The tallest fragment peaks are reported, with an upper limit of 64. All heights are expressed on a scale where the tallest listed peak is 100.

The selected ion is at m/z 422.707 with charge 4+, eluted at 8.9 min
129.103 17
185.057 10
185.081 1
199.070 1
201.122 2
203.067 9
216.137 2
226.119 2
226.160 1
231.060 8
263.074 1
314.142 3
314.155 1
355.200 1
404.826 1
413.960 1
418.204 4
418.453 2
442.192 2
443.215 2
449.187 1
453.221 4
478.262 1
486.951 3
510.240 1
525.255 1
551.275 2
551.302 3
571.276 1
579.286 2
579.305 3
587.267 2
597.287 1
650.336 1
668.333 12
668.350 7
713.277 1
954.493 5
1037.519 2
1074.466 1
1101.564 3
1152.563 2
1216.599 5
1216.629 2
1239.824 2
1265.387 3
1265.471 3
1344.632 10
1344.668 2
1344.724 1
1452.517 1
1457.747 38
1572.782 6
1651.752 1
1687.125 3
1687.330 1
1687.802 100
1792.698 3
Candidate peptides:
1. DDLKDM(+15.99)ASKPKESHA, probability 0.99
Mods: oxidation on M6
Theoretical neutral mass: 1686.7883 Da
Share of listed intensity explained: 63%
Bond coverage: 8 of 14
Taxon: Homo sapiens
Neutral mass: 1686.799 Da
Marked peaks:
203.067 → a2
231.060 → b2
314.142 → y3
418.204 → parent-H2O 4+
418.453 → parent-NH3 4+
551.275 → y10 2+
571.276 → y5
579.286 → int. PKESH
587.267 → b5
650.336 → y6-H2O
668.333 → y6
954.493 → y9
1152.563 → y11-CH4SO
1344.668 → y12
1457.747 → y13
1572.782 → y14
1687.802 → parent

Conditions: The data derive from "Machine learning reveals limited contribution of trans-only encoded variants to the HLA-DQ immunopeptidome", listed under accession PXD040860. Biological source: Homo sapiens. There was no protease digestion in this experiment. Instrument | TripleTOF 5600.